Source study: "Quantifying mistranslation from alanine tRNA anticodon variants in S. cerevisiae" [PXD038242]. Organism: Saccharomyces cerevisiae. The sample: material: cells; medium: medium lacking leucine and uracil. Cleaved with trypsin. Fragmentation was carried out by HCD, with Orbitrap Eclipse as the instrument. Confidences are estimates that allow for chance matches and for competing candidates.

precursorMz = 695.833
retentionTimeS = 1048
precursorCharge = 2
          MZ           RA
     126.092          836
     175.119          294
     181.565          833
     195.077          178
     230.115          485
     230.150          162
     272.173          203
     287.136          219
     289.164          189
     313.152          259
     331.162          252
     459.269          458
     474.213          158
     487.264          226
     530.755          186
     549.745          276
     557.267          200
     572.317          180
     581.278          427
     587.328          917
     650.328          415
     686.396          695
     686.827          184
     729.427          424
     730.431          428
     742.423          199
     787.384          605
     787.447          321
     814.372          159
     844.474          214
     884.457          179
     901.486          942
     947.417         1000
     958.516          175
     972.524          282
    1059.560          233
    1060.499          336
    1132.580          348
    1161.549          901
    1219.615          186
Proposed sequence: TQTLC(cam)HYTNPR
Confidence: high, 99%
Mods: carbamidomethylation on C5; Elemental formula: C58H91N19O19S; Calculated monoisotopic mass: 1389.6459 Da; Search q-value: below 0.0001; Source protein: Outer spore wall assembly protein SHE10 (SHE10, P53075); Observed mass: 1389.651 Da
Peaks accounted for: {"y1": 175.12, "b2": 230.12, "y2": 272.17, "b3-H2O": 313.15, "b3": 331.16, "y7²⁺": 474.21, "y4": 487.26, "y8²⁺": 530.76, "y9²⁺": 581.28, "y5": 650.33, "parent-H2O²⁺": 686.83, "y6": 787.38, "y7": 947.42, "y8": 1060.50, "y9": 1161.55}